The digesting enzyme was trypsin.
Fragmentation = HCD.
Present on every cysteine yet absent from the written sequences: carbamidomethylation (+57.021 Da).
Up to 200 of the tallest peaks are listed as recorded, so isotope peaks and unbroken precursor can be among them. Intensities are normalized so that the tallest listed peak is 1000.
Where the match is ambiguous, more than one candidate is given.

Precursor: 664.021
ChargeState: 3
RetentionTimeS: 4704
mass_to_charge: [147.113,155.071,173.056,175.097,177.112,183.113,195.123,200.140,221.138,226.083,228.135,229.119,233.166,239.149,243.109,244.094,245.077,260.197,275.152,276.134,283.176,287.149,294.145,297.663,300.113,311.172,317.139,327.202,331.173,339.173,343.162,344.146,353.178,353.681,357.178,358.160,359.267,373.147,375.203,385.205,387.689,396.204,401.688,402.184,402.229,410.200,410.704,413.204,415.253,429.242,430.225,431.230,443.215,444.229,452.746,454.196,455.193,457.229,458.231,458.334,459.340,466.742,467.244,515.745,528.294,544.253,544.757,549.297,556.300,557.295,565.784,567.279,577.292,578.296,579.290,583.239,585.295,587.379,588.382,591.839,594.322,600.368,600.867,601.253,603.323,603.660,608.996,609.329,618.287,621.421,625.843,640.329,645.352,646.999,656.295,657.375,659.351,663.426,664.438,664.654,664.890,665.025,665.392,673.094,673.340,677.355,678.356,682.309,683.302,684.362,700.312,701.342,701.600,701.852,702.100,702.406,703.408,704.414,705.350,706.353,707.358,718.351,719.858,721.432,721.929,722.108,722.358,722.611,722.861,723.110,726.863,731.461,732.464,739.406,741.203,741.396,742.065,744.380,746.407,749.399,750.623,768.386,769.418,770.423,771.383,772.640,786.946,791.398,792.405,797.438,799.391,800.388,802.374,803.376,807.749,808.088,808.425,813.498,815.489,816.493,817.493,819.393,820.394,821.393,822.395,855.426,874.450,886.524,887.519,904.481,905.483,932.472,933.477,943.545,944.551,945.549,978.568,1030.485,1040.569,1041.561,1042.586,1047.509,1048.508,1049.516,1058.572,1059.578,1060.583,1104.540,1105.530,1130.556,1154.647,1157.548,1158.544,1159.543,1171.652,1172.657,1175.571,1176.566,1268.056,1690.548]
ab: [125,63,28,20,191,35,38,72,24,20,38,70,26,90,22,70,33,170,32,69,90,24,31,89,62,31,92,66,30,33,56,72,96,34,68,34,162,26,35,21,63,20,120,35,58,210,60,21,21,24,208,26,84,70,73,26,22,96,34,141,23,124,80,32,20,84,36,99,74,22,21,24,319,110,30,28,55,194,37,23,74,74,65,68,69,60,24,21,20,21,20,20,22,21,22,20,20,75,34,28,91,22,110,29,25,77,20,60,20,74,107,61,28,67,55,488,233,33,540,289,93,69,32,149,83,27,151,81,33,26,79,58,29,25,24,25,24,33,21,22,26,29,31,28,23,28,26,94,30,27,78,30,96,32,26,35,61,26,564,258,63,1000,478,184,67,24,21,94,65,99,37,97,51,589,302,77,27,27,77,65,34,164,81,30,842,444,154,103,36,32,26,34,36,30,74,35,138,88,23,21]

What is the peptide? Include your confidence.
{"CRIFQNLDGALDEVVLK": 0.99}

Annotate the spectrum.
147.11,y1
260.20,y2
359.27,y3
458.33,y4
587.38,y5
702.41,y6
815.49,y7
886.52,y8
943.55,y9
1058.57,y10
1171.65,y11
317.14,b2
430.23,b3
577.29,b4
705.35,b5
353.18,b5(2+)
819.39,b6
410.20,b6(2+)
932.47,b7
466.74,b7(2+)
1047.51,b8
1175.57,b10
1040.57,y10-18
300.11,b2-17
802.37,b6-17
401.69,b6-17(2+)
1030.49,b8-17
515.75,b8-17(2+)
544.25,b9-17(2+)
1157.55,b10-18
1158.54,b10-17
402.23,a3
549.30,a4
677.36,a5
791.40,a6
904.48,a7
173.06,internal DG
200.14,internal NL-28
228.14,internal NL
229.12,internal LD
243.11,internal QN
244.09,internal DGA
245.08,internal DE
276.13,internal FQ
343.16,internal NLD
344.15,internal DEV
357.18,internal LDGA
358.16,internal LDE
443.22,internal DEVV
457.23,internal LDEV
353.68,b5(2+) M+1
410.70,b6(2+) M+1
431.23,b3 M+1
458.23,internal LDEV M+1
459.34,y4 M+1
467.24,b7(2+) M+1
544.76,b9-17(2+) M+1
578.30,b4 M+1
588.38,y5 M+1
678.36,a5 M+1
703.41,y6 M+1
704.41,y6 M+2
706.35,b5 M+1
707.36,b5 M+2
792.41,a6 M+1
803.38,b6-17 M+1
816.49,y7 M+1
817.49,y7 M+2
820.39,b6 M+1
821.39,b6 M+2
822.40,b6 M+3
905.48,a7 M+1
933.48,b7 M+1
944.55,y9 M+1
945.55,y9 M+2
1048.51,b8 M+1
1049.52,b8 M+2
1059.58,y10 M+1
1060.58,y10 M+2
1159.54,b10-17 M+1
1172.66,y11 M+1
1176.57,b10 M+1

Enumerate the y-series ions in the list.
y1, y2, y3, y4, y5, y6, y7, y8, y9, y10 and y11.

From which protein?
Procollagen-lysine,2-oxoglutarate 5-dioxygenase 1 (PLOD1, Q02809), residues 204 to 220.

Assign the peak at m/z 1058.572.
The peak at m/z 1058.572 is the ion y10, which here means the last 10 residues (DGALDEVVLK), charge 1+.